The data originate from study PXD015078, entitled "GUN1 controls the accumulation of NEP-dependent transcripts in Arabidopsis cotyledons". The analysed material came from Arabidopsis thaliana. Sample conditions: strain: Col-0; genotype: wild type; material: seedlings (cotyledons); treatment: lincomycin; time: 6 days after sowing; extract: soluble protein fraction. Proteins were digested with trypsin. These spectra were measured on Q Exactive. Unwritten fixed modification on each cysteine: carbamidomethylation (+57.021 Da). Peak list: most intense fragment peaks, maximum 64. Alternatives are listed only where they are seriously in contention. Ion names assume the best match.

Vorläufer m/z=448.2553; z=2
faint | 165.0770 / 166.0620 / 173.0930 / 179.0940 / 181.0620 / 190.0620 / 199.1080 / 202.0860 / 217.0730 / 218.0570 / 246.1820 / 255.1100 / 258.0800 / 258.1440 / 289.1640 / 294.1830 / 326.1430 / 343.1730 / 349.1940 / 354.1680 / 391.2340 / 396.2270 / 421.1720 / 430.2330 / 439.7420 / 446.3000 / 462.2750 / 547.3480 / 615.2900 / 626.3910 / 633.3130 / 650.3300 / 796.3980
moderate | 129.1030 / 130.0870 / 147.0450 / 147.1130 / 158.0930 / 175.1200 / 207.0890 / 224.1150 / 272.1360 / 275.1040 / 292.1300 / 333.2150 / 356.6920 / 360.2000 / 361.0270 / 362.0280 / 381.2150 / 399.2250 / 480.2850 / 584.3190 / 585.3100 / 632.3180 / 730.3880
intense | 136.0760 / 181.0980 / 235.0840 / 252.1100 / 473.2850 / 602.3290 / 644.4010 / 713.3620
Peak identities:
m/z 147.1130: y1
m/z 246.1820: y2
m/z 333.2150: y3
m/z 446.3000: y4
m/z 547.3480: y5
m/z 644.4010: y6
m/z 391.2340: y7(2+)
m/z 252.1100: b2
m/z 650.3300: b6
m/z 129.1030: y1-H2O
m/z 130.0870: y1-NH3
m/z 626.3910: y6-H2O
m/z 235.0840: b2-NH3
m/z 632.3180: b6-H2O
m/z 224.1150: a2
m/z 439.7420: parent-NH3(2+)
m/z 399.2250: internal PTLS
Proposed sequence: NHPTLSVK
Match confidence: 99%
Formula: C39H66N12O12
Monoisotopic mass: 894.4923 Da
Matched intensity: 34%
Backbone bonds with an ion: 7 of 7
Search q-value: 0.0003
Precursor neutral mass: 894.496 Da
Order not shown by the fragments: none